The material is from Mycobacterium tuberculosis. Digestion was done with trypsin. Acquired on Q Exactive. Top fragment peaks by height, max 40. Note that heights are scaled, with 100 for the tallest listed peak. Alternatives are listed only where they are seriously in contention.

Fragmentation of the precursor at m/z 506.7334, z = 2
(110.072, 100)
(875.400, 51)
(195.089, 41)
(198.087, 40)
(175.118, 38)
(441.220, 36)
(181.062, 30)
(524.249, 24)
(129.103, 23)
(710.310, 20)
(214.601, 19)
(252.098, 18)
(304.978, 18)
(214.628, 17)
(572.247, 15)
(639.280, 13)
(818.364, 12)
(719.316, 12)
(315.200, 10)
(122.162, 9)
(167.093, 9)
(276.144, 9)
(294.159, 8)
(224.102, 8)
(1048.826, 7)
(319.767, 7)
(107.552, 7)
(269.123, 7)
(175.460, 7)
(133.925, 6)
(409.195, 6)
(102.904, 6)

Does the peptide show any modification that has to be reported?
No, nothing to report.

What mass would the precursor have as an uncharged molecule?
Computed: 1011.452 Da. Method: (m/z − 1.00728) × 2.

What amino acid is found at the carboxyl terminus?
R, arginine.

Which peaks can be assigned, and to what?
110.07 immonium H
167.09 a2
175.12 y1
195.09 b2
276.14 b3-H2O
294.16 b3
441.22 y3
572.25 b5
719.32 y5
818.36 y6
875.40 y7

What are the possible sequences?
HGVYDHER - 99%

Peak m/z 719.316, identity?
What appears at m/z 719.316 is y5, namely the last 5 residues (YDHER), charge 1+.